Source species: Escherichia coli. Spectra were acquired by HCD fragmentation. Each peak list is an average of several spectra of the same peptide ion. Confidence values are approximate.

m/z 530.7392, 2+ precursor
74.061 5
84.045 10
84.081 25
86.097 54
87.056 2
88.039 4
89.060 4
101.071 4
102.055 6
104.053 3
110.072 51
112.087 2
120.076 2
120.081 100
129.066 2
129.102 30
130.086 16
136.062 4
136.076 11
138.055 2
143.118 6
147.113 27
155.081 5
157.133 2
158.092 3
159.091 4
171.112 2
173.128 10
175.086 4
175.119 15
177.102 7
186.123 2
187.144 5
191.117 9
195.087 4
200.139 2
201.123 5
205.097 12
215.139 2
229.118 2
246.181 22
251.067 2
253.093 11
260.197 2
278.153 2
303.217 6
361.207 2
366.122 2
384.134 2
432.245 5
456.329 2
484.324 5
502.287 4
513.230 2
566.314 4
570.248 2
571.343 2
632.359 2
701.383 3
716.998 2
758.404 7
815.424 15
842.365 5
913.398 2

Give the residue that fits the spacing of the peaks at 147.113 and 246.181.
It works out to 99.068, which fits valine (V) (residue mass 99.068).

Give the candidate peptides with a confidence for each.
FGGS(ph)SLADVK (0.90); alternatively FGGSS(ph)LADVK (0.05)
Localization is not certain.

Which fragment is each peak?
m/z 147.113: y1 +K
m/z 246.181: y2 +V
m/z 361.207: y3 +D
m/z 432.245: y4 +A
m/z 632.359: y6 +SL
m/z 913.398: y9 +GGS(ph)
m/z 205.097: b2 +FG
m/z 129.102: y1-H2O
m/z 130.086: y1-NH3
m/z 701.383: y7-H3PO4
m/z 758.404: y8-H3PO4
m/z 815.424: y9-H3PO4
m/z 177.102: a2
m/z 173.128: int(SL-CO)
m/z 201.123: int(SL)
m/z 84.081: imm. K-NH3
m/z 86.097: imm. L/I
m/z 88.039: imm. D
m/z 120.081: imm. F